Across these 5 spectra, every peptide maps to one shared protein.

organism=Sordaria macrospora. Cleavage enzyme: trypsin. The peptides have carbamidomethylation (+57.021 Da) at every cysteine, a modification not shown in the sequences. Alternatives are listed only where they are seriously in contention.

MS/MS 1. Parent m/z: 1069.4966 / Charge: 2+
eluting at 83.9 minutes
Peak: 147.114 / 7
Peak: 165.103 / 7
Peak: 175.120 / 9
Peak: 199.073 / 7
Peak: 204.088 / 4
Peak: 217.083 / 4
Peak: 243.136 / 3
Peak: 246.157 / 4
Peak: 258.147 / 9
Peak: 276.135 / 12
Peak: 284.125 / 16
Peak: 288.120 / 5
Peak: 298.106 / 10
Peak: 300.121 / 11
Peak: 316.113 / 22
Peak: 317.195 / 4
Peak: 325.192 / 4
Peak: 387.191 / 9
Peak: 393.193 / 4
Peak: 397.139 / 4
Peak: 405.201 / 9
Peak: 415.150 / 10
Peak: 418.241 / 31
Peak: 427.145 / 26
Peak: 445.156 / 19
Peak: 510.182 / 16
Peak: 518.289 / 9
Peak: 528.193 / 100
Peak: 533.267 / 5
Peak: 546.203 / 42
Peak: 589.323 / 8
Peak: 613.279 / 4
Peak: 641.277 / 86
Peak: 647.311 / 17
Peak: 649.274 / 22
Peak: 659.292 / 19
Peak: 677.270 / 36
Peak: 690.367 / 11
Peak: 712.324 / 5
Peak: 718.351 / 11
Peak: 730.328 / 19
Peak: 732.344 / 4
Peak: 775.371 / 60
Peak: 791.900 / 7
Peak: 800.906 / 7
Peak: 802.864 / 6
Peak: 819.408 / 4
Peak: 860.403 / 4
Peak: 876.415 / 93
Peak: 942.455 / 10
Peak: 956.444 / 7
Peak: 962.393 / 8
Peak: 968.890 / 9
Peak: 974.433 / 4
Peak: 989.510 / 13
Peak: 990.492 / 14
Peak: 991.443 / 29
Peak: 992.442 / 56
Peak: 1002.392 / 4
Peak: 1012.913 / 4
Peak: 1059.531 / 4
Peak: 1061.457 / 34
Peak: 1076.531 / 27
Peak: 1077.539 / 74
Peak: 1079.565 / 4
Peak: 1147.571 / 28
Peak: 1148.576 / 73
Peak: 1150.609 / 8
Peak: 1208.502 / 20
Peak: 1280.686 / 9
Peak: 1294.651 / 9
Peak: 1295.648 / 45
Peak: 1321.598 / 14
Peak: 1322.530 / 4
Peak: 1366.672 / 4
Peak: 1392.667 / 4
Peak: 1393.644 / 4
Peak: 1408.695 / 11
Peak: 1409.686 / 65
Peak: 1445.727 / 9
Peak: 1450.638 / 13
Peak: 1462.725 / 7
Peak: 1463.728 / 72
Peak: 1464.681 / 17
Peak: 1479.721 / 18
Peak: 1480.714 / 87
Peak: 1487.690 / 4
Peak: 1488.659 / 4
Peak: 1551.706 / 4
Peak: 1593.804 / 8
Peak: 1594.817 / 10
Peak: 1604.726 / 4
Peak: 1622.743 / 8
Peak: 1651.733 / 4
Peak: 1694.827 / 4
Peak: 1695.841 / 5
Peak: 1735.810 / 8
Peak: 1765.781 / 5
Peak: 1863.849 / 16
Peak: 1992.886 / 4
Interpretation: [+42.0106]-ADSETIANFASITGANDTAAR
Conf.: 0.90
Marked peaks: y1 at 175.120 | y2 at 246.157 | y3 at 317.195 | y4 at 418.241 | y5 at 533.267 | y6 at 647.311 | y7 at 718.351 | y8 at 775.371 | y9 at 876.415 | y10 at 989.510 | y11 at 1076.531 | y12 at 1147.571 | y13 at 1294.651 | y14 at 1408.695 | y15 at 1479.721 | b3 at 316.113 | b4 at 445.156 | b5 at 546.203 | b6 at 659.292 | b7 at 730.328 | b9 at 991.443 | b3-H2O at 298.106 | b4-H2O at 427.145 | b5-H2O at 528.193 | b6-H2O at 641.277 | b7-H2O at 712.324 | a3 at 288.120 | int SE-H2O at 199.073 | int SE at 217.083

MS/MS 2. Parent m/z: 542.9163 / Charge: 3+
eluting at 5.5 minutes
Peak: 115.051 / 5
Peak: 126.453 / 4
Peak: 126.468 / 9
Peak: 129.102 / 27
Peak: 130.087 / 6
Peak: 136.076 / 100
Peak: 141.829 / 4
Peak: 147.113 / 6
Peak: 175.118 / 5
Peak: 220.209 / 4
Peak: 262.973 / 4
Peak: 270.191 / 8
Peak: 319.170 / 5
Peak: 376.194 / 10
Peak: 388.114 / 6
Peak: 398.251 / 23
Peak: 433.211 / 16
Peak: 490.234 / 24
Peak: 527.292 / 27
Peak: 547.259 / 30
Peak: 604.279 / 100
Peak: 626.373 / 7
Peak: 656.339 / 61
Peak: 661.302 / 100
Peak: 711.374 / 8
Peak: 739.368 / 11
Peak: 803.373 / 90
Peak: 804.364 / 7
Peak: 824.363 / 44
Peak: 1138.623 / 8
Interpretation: RLQEEM[+15.9949]YGGGGGGGSR
Conf.: 0.99
Marked peaks: y1 at 175.118 | y3 at 319.170 | y4 at 376.194 | y5 at 433.211 | y6 at 490.234 | y7 at 547.259 | y8 at 604.279 | y9 at 661.302 | y10 at 824.363 | b2 at 270.191 | b3 at 398.251 | b4 at 527.292 | b5 at 656.339 | b6 at 803.373 | b6-CH4SO at 739.368 | int GG at 115.051 | imm(Y) at 136.076

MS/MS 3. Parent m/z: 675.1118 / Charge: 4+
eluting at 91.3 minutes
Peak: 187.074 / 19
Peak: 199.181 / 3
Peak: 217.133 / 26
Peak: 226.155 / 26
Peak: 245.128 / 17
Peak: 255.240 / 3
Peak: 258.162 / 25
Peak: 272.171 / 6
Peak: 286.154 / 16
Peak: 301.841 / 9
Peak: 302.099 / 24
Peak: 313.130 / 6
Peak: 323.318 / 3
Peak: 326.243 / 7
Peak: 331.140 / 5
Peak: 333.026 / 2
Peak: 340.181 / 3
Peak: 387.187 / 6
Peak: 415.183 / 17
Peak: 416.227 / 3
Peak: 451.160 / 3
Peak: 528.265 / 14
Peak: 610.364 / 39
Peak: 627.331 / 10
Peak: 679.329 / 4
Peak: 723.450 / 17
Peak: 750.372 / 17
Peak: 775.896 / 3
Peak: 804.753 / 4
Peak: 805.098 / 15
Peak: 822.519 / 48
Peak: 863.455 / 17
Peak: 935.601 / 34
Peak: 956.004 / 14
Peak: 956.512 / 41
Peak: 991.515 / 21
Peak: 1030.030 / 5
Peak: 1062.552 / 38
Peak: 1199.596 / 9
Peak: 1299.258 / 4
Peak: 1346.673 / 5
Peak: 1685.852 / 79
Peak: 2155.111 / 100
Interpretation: VWSGIPFPKPLEFHAQLAEFLDR
Conf.: 0.99
Marked peaks: y5 at 679.329 | y6 at 750.372 | y7 at 863.455 | y8 at 991.515 | y9 at 1062.552 | y10 at 1199.596 | y11 at 1346.673 | y14 at 1685.852 | y16++ at 956.004 | y18 at 2155.111 | y21+++ at 804.753 | b2 at 286.154 | a2 at 258.162 | int PF-CO at 217.133 | int PK at 226.155 | int PF at 245.128 | int WSG-H2O at 313.130 | int WSG at 331.140 | int PLE at 340.181

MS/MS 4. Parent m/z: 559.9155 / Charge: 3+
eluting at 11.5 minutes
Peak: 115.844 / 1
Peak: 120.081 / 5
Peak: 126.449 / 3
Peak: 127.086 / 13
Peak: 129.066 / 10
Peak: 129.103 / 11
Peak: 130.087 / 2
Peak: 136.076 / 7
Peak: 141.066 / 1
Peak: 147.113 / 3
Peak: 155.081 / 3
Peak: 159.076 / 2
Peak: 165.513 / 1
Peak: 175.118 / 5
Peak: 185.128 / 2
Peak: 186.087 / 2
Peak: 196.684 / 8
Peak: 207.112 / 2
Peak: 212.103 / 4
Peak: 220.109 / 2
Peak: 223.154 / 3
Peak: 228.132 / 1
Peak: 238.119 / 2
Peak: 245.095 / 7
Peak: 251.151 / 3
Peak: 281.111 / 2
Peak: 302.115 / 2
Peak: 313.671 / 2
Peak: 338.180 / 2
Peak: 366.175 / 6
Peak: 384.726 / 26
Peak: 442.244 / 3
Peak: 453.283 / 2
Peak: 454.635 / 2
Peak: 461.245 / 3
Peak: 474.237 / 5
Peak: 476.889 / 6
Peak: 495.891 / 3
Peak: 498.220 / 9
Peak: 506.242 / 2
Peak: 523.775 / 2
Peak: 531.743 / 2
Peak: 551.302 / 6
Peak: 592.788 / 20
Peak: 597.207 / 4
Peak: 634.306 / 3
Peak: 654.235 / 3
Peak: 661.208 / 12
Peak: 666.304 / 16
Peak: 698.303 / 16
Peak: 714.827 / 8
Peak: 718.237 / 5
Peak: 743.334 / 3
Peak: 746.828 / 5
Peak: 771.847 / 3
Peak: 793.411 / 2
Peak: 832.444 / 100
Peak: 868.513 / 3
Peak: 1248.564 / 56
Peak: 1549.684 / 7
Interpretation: AGGPM[+15.9949]GEDDVRAPM[+15.9949]SR
Conf.: 0.99
Marked peaks: y1 at 175.118 | y4 at 506.242 | y7 at 832.444 | y8++ at 474.237 | y11 at 1248.564 | y12++ at 698.303 | y13++ at 746.828 | y13+++ at 498.220 | y14 at 1549.684 | b2 at 129.066 | b3 at 186.087 | y4-CH4SO at 442.244 | y12-CH4SO++ at 666.304 | y13-CH4SO++ at 714.827 | b5-CH4SO at 366.175 | int GP-CO at 127.086 | int GP at 155.081 | int GGP at 212.103 | int PM[+15.9949] at 245.095 | int GPM[+15.9949] at 302.115

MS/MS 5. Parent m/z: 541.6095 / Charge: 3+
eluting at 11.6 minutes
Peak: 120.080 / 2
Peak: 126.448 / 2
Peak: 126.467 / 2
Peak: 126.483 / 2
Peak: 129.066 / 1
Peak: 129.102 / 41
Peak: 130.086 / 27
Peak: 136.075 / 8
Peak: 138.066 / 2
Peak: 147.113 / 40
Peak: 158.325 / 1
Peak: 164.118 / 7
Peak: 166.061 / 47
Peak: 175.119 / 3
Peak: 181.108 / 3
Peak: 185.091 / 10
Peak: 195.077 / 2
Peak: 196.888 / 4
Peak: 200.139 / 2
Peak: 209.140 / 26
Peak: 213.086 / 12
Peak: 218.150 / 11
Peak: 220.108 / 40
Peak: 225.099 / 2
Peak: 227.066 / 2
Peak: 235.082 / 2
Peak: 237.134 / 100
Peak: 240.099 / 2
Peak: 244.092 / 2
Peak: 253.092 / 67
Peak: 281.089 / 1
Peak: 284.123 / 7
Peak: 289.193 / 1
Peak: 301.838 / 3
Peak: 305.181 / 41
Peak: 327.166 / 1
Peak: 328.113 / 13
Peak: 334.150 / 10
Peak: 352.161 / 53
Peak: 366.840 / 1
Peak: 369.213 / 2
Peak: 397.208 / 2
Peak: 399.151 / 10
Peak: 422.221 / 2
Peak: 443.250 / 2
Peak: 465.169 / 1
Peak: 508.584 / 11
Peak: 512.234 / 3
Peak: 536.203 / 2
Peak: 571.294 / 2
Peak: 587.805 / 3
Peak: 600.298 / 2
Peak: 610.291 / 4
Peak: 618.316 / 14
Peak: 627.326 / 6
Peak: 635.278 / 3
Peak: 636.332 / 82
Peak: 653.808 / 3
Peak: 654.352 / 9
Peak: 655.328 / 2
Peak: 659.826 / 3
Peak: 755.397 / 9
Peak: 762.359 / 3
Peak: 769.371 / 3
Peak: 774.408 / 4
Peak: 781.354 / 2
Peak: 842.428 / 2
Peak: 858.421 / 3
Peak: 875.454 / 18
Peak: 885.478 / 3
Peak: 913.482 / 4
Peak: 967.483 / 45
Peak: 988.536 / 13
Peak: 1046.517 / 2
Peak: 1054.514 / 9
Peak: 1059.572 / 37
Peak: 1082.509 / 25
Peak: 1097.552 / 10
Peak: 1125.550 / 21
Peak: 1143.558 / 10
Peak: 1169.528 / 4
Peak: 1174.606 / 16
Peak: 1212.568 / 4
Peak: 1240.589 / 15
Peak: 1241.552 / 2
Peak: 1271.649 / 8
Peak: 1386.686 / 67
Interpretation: VHDPDALTRPTDSAK
Conf.: 0.99
Marked peaks: y1 at 147.113 | y2 at 218.150 | y3 at 305.181 | y7 at 774.408 | y8 at 875.454 | y9 at 988.536 | y10 at 1059.572 | y11 at 1174.606 | y11++ at 587.805 | y12 at 1271.649 | y12++ at 636.332 | y13 at 1386.686 | y14+++ at 508.584 | b2 at 237.134 | b3 at 352.161 | b6 at 635.278 | b12++ at 659.826 | y1-H2O at 129.102 | y1-NH3 at 130.086 | y2-H2O at 200.139 | y6-H2O at 600.298 | y12-H2O++ at 627.326 | b3-H2O at 334.150 | a2 at 209.140 | int DP-CO at 185.091 | int DP at 213.086 | int HD-CO at 225.099 | int HD at 253.092 | int PDA at 284.123 | int DPD at 328.113 | int PDAL at 397.208 | int DPDA at 399.151 | int HDPD at 465.169 | int PDALTR at 654.352

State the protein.
UBX domain-containing protein (SMACR_01455, A0A8S8ZTB5).

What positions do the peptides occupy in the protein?
ADSETIANFASITGANDTAAR (2-22), RLQEEMYGGGGGGGSR (136-151), AGGPMGEDDVRAPMSR (152-167), VWSGIPFPKPLEFHAQLAEFLDR (355-377), VHDPDALTRPTDSAK (430-444).

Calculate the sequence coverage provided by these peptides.
91/569 residues (16%).